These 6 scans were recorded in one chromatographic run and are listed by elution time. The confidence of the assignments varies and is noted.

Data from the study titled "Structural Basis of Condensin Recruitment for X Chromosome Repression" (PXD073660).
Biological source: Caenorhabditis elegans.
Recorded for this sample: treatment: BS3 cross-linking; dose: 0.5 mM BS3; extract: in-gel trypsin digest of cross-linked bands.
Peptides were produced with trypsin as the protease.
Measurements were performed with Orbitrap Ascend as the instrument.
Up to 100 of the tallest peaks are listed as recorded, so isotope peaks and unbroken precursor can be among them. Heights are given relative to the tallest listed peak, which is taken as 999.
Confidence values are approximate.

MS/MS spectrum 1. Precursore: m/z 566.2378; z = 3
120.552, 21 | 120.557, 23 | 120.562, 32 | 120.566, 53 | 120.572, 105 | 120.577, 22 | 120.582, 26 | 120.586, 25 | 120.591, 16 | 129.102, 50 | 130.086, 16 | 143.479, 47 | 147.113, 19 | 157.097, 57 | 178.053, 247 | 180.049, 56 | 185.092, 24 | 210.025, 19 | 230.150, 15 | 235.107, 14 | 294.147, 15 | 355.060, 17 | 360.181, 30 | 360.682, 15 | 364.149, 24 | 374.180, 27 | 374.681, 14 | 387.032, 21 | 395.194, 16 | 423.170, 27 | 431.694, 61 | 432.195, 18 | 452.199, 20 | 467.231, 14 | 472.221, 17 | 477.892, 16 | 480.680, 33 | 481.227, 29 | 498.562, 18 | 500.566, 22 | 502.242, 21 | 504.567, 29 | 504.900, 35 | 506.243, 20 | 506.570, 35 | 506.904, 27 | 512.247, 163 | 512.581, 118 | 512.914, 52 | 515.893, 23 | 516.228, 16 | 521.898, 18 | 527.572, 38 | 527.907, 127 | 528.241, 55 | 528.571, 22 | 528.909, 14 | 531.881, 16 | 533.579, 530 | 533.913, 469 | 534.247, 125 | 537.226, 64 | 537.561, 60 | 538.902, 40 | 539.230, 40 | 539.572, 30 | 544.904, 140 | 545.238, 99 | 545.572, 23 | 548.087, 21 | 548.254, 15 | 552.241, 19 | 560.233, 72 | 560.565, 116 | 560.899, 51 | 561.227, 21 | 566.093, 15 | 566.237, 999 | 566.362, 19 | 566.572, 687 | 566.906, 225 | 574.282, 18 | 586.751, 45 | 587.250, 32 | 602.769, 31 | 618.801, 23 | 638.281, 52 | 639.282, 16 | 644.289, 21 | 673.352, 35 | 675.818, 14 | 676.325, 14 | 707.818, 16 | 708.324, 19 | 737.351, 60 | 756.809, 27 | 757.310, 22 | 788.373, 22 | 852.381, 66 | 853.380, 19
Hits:
#1 SPNKS[Phospho]NHDVNETM[Oxidation]K	0.99
PTMs: phosphorylation on S5 and oxidation on M13
Calculated monoisotopic mass: 1695.6924 Da
Precursor mass error: -0.5 ppm
Precursor neutral mass: 1695.692 Da
Order not fixed by the main ion series: N3-S5, N6-H7, N10-E11
Fragment matches: y1-H2O at 129.102, y1-NH3 at 130.086, y1 at 147.113, a2 at 157.097, b2 at 185.092, y2-CH4SO at 230.150, y2 at 294.147, b7-H3PO4 2+ at 374.180, b7-H3PO4 2+ iso1 at 374.681, y3 at 395.194, b7 2+ at 423.170, b8-H3PO4 2+ at 431.694, b8-H3PO4 2+ iso1 at 432.195, b8 2+ at 480.680, b9-H3PO4 2+ at 481.227, precursor-H3PO4 3+ at 533.579, precursor-H3PO4 3+ iso1 at 533.913, precursor-H3PO4 3+ iso2 at 534.247, y13 3+ at 537.226, y13 3+ iso1 at 537.561, precursor-CH4SO 3+ at 544.904, precursor-CH4SO 3+ iso1 at 545.238, precursor-CH4SO 3+ iso2 at 545.572, y9 2+ at 552.241, precursor-H2O 3+ at 560.233, precursor-NH3 3+ at 560.565, precursor-NH3 3+ iso1 at 560.899, precursor 3+ at 566.237, precursor 3+ iso1 at 566.572, precursor 3+ iso2 at 566.906, y5-CH4SO at 574.282, y10-H3PO4 2+ at 586.751, y10-H3PO4 2+ iso1 at 587.250, b11-H3PO4 2+ at 602.769, y5 at 638.281, y5 iso1 at 639.282, y6-CH4SO at 673.352, y12-H3PO4 2+ at 707.818, y12-H3PO4 2+ iso1 at 708.324, y6 at 737.351, y12 2+ at 756.809, y12 2+ iso1 at 757.310, y7-CH4SO at 788.373, y7 at 852.381, y7 iso1 at 853.380

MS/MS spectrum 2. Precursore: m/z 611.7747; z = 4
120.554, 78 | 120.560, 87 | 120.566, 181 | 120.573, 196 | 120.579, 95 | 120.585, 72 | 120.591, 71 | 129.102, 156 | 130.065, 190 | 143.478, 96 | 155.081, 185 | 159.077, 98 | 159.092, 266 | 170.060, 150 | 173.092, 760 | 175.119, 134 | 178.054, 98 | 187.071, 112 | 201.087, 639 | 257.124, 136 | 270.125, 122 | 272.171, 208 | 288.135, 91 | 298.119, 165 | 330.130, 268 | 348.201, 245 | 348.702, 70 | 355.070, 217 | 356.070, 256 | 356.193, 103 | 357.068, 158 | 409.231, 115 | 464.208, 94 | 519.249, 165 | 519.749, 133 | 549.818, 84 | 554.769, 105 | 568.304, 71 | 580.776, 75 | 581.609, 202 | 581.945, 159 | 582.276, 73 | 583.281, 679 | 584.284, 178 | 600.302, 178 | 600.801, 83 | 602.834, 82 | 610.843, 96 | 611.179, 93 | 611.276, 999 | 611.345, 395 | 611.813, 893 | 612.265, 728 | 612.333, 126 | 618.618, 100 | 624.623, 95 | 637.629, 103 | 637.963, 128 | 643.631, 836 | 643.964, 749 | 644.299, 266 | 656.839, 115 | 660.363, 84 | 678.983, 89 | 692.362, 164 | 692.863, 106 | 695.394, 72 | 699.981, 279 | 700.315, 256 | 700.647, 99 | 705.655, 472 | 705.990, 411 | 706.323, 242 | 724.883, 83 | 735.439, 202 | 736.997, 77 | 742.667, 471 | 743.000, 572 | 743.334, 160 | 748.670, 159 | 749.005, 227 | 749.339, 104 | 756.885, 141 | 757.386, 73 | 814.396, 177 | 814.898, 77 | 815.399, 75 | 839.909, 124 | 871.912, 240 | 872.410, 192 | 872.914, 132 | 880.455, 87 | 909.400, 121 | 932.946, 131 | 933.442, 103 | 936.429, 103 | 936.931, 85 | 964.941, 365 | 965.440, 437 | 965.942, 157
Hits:
#1 AEEWGEDDEAIM[Oxidation]KNDTK[Carbamidomethyl]HPR	0.70
Precursor neutral mass: 2443.070 Da
Fragment matches: int GE-CO at 159.077, imm. W at 159.092, a2 at 173.092, y1 at 175.119, int GE at 187.071, b2 at 201.087, y2 at 272.171, b3 at 330.130, y5 2+ at 348.201, y5 2+ iso1 at 348.702, y3 at 409.231, y9-CH4SO 2+ at 568.304, y14 3+ at 581.609, y14 3+ iso1 at 581.945, y14 3+ iso2 at 582.276, y9 2+ at 600.302, y9 2+ iso1 at 600.801, y15 3+ at 624.623, y16 3+ at 643.631, y16 3+ iso1 at 643.964, y16 3+ iso2 at 644.299, y10 2+ at 656.839, y11-CH4SO 2+ at 660.363, y11 2+ at 692.362, y11 2+ iso1 at 692.863, y5 at 695.394, y17 3+ at 705.655, y17 3+ iso1 at 705.990, y17 3+ iso2 at 706.323, y12-CH4SO 2+ at 724.883, y18 3+ at 748.670, y18 3+ iso1 at 749.005, y18 3+ iso2 at 749.339, y12 2+ at 756.885, y12 2+ iso1 at 757.386, y13 2+ at 814.396, y13 2+ iso1 at 814.898, y13 2+ iso2 at 815.399, y14-CH4SO 2+ at 839.909, y14 2+ at 871.912, y14 2+ iso1 at 872.410, y14 2+ iso2 at 872.914, y16-CH4SO 2+ at 932.946, y16-CH4SO 2+ iso1 at 933.442, y15 2+ at 936.429, y15 2+ iso1 at 936.931, y16 2+ at 964.941, y16 2+ iso1 at 965.440, y16 2+ iso2 at 965.942

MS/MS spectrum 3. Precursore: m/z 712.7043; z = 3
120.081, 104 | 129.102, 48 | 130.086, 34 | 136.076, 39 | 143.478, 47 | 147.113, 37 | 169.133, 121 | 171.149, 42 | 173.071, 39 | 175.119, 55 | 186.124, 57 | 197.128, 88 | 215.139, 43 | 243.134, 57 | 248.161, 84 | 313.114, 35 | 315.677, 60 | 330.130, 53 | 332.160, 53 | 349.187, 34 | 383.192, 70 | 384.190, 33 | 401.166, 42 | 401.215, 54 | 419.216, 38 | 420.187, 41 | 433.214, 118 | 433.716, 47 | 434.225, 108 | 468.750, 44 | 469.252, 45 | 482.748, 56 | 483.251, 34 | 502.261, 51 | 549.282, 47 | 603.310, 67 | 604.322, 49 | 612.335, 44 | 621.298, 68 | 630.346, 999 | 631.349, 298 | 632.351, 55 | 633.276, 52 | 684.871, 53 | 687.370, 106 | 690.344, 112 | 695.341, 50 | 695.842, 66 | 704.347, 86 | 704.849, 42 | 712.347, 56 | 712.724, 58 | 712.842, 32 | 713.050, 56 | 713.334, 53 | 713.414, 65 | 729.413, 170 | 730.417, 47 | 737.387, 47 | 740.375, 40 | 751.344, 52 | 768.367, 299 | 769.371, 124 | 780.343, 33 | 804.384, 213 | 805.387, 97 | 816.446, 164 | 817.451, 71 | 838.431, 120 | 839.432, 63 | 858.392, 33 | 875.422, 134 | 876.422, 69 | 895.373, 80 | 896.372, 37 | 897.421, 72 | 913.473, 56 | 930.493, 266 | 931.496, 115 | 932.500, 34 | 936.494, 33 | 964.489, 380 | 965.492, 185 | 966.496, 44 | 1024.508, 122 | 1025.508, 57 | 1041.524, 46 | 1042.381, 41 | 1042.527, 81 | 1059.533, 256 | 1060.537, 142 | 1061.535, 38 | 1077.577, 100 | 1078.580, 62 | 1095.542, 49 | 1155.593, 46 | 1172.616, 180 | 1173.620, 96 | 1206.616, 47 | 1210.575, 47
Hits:
#1 YK[Carbamidomethyl]SGQFPVIENSVPVGETK	0.50
#2 [Carbamidomethyl]-YKSGQFPVIENSVPVGETK	0.25
Precursor neutral mass: 2135.091 Da
Fragment matches, assuming the first: imm. F at 120.081, y1-H2O at 129.102, y1-NH3 at 130.086, imm. Y at 136.076, y1 at 147.113, int PV-CO at 169.133, int PV at 197.128, int IE-CO at 215.139, int IE at 243.134, y2 at 248.161, y6 2+ at 315.677, b2-NH3 at 332.160, b2 at 349.187, int PVGE at 383.192, int SGQF at 420.187, b7 2+ at 433.214, b7 2+ iso1 at 433.716, y4 at 434.225, b8 2+ at 482.748, b8 2+ iso1 at 483.251, y6-H2O at 612.335, b5 at 621.298, y6 at 630.346, y6 iso1 at 631.349, y6 iso2 at 632.351, y13 2+ at 684.871, b12-H2O 2+ at 695.341, b12-NH3 2+ at 695.842, b12 2+ at 704.347, b12 2+ iso1 at 704.849, y7 at 729.413, y7 iso1 at 730.417, a6 at 740.375, b6-NH3 at 751.344, b6 at 768.367, b6 iso1 at 769.371, y8 at 816.446, y8 iso1 at 817.451, y9 at 930.493, y9 iso1 at 931.496, y9 iso2 at 932.500, a8 at 936.494, b8 at 964.489, b8 iso1 at 965.492, b8 iso2 at 966.496, y10-H2O at 1041.524, y10 at 1059.533, y10 iso1 at 1060.537, y10 iso2 at 1061.535, b9 at 1077.577, b9 iso1 at 1078.580, y11-NH3 at 1155.593, y11 at 1172.616, y11 iso1 at 1173.620, b10 at 1206.616

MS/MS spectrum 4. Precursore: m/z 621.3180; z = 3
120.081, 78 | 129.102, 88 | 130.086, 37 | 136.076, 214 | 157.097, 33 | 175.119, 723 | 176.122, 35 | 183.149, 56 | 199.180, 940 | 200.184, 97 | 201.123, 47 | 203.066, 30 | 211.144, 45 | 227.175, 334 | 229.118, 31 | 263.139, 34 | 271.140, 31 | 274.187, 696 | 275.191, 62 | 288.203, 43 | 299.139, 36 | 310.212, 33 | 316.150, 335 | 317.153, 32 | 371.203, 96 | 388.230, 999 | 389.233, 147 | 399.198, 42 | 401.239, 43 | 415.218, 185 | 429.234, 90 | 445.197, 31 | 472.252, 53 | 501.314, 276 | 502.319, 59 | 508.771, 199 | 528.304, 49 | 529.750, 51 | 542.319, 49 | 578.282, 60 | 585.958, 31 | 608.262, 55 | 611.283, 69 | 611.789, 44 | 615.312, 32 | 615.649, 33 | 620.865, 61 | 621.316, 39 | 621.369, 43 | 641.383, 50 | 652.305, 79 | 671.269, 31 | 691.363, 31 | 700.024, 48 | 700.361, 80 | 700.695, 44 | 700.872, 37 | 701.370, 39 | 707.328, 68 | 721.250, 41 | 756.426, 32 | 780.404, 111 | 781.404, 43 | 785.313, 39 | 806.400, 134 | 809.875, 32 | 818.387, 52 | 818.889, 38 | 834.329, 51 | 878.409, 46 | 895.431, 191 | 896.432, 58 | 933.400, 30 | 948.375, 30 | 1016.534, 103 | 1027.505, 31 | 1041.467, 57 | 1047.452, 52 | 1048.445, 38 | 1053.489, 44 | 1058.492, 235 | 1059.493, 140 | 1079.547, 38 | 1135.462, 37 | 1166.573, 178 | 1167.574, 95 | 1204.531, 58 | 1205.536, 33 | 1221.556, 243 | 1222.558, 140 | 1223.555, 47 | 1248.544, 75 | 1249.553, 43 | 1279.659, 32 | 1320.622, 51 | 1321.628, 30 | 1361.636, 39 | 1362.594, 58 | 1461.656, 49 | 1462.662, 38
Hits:
#1 LLSDIVYYDKC[Trioxidation]LNVR	0.90
PTMs: trioxidation on C11
Calculated monoisotopic mass: 1860.9292 Da
Precursor mass error: +1.6 ppm
Precursor neutral mass: 1860.932 Da
Order not fixed by the main ion series: S3-D4
Fragment matches: imm. Y at 136.076, y1 at 175.119, y1 iso1 at 176.122, a2 at 199.180, a2 iso1 at 200.184, int LS at 201.123, int SD at 203.066, b2 at 227.175, int DI at 229.118, int VY at 263.139, y2 at 274.187, y2 iso1 at 275.191, int LSD at 316.150, int LSD iso1 at 317.153, y3-NH3 at 371.203, y3 at 388.230, y3 iso1 at 389.233, a4 at 401.239, int SDIV at 415.218, b4 at 429.234, y4 at 501.314, y4 iso1 at 502.319, y8 2+ at 529.750, b5 at 542.319, y9 2+ at 611.283, y9 2+ iso1 at 611.789, precursor-H2O 3+ at 615.312, precursor-H2O 3+ iso1 at 615.649, precursor 3+ at 621.316, b6 at 641.383, y5 at 652.305, y6 at 780.404, y6 iso1 at 781.404, y13-NH3 2+ at 809.875, y13 2+ at 818.387, y13 2+ iso1 at 818.889, y7-NH3 at 878.409, y7 at 895.431, y7 iso1 at 896.432, y8-NH3 at 1041.467, y8 at 1058.492, y8 iso1 at 1059.493, y9-NH3 at 1204.531, y9-NH3 iso1 at 1205.536, y9 at 1221.556, y9 iso1 at 1222.558, y9 iso2 at 1223.555, y10 at 1320.622, y10 iso1 at 1321.628, b11 at 1361.636

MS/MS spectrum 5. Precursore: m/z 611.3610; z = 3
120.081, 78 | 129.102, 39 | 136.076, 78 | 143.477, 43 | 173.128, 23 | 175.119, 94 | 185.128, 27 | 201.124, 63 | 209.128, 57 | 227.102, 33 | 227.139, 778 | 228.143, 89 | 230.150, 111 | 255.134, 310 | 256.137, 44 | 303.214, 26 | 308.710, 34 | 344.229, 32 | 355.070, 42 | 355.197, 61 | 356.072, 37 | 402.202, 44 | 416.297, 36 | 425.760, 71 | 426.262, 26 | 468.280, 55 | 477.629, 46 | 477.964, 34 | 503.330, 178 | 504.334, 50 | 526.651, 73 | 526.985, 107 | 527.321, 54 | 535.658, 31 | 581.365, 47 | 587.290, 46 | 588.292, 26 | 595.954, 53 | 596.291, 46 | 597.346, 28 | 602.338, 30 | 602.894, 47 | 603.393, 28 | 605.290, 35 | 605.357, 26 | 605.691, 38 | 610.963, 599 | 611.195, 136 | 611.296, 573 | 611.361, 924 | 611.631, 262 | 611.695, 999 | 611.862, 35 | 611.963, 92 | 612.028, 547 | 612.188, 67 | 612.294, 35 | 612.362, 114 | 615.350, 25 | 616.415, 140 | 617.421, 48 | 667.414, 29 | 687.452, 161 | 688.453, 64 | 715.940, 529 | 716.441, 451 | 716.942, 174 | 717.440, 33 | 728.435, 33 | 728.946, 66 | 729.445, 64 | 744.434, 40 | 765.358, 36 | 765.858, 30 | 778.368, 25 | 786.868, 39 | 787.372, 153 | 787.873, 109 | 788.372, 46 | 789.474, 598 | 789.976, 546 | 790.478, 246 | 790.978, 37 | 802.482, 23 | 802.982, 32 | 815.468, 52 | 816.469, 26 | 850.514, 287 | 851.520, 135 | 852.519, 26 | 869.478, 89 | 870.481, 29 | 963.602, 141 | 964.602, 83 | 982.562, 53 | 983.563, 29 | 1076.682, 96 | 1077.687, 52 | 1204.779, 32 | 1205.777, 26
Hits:
#1 [Delta:H(2)C(2)]-DIFPEKLIYALSIKR	0.80
Precursor neutral mass: 1831.061 Da
Fragment matches: imm. F at 120.081, imm. Y at 136.076, int LS-CO at 173.128, y1 at 175.119, int AL at 185.128, int LS at 201.124, int PE at 227.102, a2 at 227.139, a2 iso1 at 228.143, b2 at 255.134, b2 iso1 at 256.137, y2 at 303.214, y5 2+ at 308.710, y6 2+ at 344.229, int PEK at 355.197, b3 at 402.202, y3 at 416.297, y7 2+ at 425.760, y7 2+ iso1 at 426.262, int PEKL at 468.280, y12 3+ at 477.629, y12 3+ iso1 at 477.964, y4 at 503.330, y4 iso1 at 504.334, y13 3+ at 526.651, y13 3+ iso1 at 526.985, y13 3+ iso2 at 527.321, int PEKLI at 581.365, y10 2+ at 602.894, y10 2+ iso1 at 603.393, precursor-H2O 3+ at 605.357, precursor-NH3 3+ at 605.691, precursor 3+ at 611.361, precursor 3+ iso1 at 611.695, precursor 3+ iso2 at 612.028, precursor 3+ iso3 at 612.362, y5 at 616.415, y5 iso1 at 617.421, y11 2+ at 667.414, y6 at 687.452, y6 iso1 at 688.453, y12 2+ at 715.940, y12 2+ iso1 at 716.441, y12 2+ iso2 at 716.942, y12 2+ iso3 at 717.440, int PEKLIY at 744.434, y13 2+ at 789.474, y13 2+ iso1 at 789.976, y13 2+ iso2 at 790.478, y13 2+ iso3 at 790.978, y7 at 850.514, y7 iso1 at 851.520, y7 iso2 at 852.519, b7 at 869.478, b7 iso1 at 870.481, y8 at 963.602, y8 iso1 at 964.602, b8 at 982.562, b8 iso1 at 983.563, y9 at 1076.682, y9 iso1 at 1077.687, y10 at 1204.779, y10 iso1 at 1205.777

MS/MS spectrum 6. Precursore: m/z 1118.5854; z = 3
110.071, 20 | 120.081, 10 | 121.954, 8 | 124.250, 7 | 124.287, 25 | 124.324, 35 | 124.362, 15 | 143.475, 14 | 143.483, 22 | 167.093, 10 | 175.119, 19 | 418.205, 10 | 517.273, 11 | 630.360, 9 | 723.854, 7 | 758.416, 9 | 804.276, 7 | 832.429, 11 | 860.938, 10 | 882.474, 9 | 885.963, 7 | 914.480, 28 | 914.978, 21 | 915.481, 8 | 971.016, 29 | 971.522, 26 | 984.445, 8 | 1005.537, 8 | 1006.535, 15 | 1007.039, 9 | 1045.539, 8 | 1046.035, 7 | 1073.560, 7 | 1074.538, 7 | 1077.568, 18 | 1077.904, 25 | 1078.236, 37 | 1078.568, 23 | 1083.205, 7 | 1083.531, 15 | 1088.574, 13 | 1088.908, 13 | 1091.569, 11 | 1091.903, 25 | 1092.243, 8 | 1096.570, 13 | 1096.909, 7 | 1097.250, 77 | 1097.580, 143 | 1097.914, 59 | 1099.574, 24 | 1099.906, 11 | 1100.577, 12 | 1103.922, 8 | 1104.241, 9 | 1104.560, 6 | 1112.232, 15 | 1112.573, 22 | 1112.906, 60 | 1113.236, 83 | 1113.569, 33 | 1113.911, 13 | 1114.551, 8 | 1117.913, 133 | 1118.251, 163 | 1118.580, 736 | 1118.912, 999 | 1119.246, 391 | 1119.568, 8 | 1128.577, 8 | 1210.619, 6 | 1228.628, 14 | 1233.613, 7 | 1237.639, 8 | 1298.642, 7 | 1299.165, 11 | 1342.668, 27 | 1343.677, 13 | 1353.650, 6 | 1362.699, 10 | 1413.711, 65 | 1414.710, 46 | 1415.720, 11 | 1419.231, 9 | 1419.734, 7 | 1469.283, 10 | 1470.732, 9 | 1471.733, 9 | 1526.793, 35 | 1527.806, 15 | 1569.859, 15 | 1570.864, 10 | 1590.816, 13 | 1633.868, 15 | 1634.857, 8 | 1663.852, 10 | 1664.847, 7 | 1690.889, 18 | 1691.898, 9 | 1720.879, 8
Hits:
#1 M[Oxidation]GETVRPSSIVSFLLH[Carbamidomethyl]IANENNLQIVQDR	0.20
#2 M[Oxidation]GE[Carbamidomethyl]TVRPSSIVSFLLHIANENNLQIVQDR	0.10
Precursor neutral mass: 3352.734 Da
Fragment matches, assuming the first: imm. H at 110.071, imm. F at 120.081, y1 at 175.119, y3 at 418.205, y4 at 517.273, y5 at 630.360, y6 at 758.416, y14 2+ at 860.938, b16 2+ at 914.480, b16 2+ iso1 at 914.978, b16 2+ iso2 at 915.481, b17 2+ at 971.016, b17 2+ iso1 at 971.522, b18 2+ at 1006.535, b18 2+ iso1 at 1007.039, precursor-CH4SO 3+ at 1097.250, precursor-CH4SO 3+ iso1 at 1097.580, precursor-CH4SO 3+ iso2 at 1097.914, y9 at 1099.574, y9 iso1 at 1100.577, precursor-NH3 3+ at 1112.906, precursor-NH3 3+ iso1 at 1113.236, precursor-NH3 3+ iso2 at 1113.569, precursor-NH3 3+ iso3 at 1113.911, precursor 3+ at 1118.580, precursor 3+ iso1 at 1118.912, precursor 3+ iso2 at 1119.246, y10-H2O at 1210.619, y10 at 1228.628, b22-NH3 2+ at 1233.613, b23 2+ at 1298.642, y11 at 1342.668, y11 iso1 at 1343.677, b24 2+ at 1362.699, y12 at 1413.711, y12 iso1 at 1414.710, y12 iso2 at 1415.720, b25 2+ at 1419.231, b25 2+ iso1 at 1419.734, y13 at 1526.793, y13 iso1 at 1527.806, b15-CH4SO at 1569.859, b15-CH4SO iso1 at 1570.864, b15 at 1633.868, y14 at 1720.879